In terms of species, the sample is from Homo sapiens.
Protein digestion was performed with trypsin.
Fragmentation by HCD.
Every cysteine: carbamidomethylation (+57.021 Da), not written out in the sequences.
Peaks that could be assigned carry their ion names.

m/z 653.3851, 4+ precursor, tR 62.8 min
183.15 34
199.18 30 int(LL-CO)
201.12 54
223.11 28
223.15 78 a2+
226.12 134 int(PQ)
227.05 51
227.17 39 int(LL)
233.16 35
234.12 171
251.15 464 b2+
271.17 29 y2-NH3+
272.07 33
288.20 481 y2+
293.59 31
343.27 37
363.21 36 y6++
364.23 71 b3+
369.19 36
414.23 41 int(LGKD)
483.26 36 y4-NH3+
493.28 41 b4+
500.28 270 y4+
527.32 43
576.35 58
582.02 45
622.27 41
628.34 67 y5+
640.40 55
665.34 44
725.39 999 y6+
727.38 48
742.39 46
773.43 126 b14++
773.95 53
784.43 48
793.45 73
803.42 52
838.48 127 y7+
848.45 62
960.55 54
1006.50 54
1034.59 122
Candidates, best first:
1) LHLEGNKLQVLGKDLLLPQPDLR with an M+1 precursor (confidence 90%)
PTMs: none; Elemental formula: C118H201N33O33; Calculated monoisotopic mass: 2608.5065 Da; Matched intensity: 69%; Protein match: Leucine-rich alpha-2-glycoprotein (LRG1, P02750); Location: 217-239; Protein's organism: Homo sapiens; Measured neutral mass: 2609.511 Da (M+1 peak)